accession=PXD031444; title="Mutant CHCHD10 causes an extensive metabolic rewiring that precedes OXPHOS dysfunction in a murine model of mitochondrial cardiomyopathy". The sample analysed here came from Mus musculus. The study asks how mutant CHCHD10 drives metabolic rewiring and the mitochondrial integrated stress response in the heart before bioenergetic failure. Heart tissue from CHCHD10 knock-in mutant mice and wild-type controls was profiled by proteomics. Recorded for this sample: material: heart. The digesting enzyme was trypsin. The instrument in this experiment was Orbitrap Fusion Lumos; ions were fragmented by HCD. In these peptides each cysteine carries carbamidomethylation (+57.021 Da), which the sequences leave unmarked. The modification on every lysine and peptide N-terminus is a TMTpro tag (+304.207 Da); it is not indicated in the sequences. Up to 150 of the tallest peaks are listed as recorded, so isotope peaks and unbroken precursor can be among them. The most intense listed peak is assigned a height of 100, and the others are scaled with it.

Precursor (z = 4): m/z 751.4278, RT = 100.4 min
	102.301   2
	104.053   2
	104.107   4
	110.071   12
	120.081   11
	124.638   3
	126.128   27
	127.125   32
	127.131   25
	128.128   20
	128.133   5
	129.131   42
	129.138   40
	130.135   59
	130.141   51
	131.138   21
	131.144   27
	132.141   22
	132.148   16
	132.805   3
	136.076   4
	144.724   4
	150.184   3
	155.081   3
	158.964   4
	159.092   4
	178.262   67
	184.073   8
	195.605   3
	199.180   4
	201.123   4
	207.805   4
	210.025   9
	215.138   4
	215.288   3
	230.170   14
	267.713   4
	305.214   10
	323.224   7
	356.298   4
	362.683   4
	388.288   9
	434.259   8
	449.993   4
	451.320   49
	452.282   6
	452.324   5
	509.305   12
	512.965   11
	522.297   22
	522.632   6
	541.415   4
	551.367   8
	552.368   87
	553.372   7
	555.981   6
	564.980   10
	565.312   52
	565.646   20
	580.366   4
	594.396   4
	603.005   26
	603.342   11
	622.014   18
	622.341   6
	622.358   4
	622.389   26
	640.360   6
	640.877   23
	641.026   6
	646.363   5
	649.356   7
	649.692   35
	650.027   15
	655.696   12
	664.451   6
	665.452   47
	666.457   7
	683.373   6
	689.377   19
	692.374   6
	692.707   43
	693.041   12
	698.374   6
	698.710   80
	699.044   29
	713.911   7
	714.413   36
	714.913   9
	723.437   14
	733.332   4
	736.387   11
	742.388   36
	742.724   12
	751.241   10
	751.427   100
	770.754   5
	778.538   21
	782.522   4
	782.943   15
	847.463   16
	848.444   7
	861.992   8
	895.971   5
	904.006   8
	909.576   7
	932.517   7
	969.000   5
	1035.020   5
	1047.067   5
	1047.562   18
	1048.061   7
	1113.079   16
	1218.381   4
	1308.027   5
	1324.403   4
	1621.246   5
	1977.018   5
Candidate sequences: {"ELWDKFHELGTEMIITK": "99%"}
Modifications: only the fixed ones
Bond coverage: 14 of 16
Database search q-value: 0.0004
Source protein: T-box transcription factor TBX20 (Tbx20, Q9ES03)
Position in protein: 107-123
Order taken from the database: L2-D4
Explained peaks: 104.05 is Imm-M; 110.07 is Imm-H; 120.08 is Imm-F; 126.13 is reporter; 127.13 is reporter; 127.13 is reporter; 128.13 is reporter; 128.13 is reporter; 129.13 is reporter; 129.14 is reporter; 130.14 is reporter; 130.14 is reporter; 131.14 is reporter; 131.14 is reporter; 132.14 is reporter; 132.15 is reporter; 159.09 is Imm-W; 215.14 is internal IT; 305.21 is tag ion; 434.26 is b1; 451.32 is y1; 452.32 is y1 M+1; 522.30 is b7+++; 522.63 is b7+++ M+1; 552.37 is y2; 553.37 is y2 M+1; 565.31 is b8+++; 565.65 is b8+++ M+1; 603.01 is b9+++; 603.34 is b9+++ M+1; 622.01 is b10+++; 640.88 is b5++; 655.70 is b11+++; 665.45 is y3; 666.46 is y3 M+1; 698.71 is b12+++; 699.04 is b12+++ M+1; 714.41 is b6++; 714.91 is b6++ M+1; 742.39 is b13+++; 742.72 is b13+++ M+1; 751.43 is precursor++++; 778.54 is y4; 782.94 is b7++; 847.46 is b8++; 848.44 is b4; 904.01 is b9++; 909.58 is y5; 932.52 is b10++; 1047.56 is b12++; 1048.06 is b12++ M+1; 1113.08 is b13++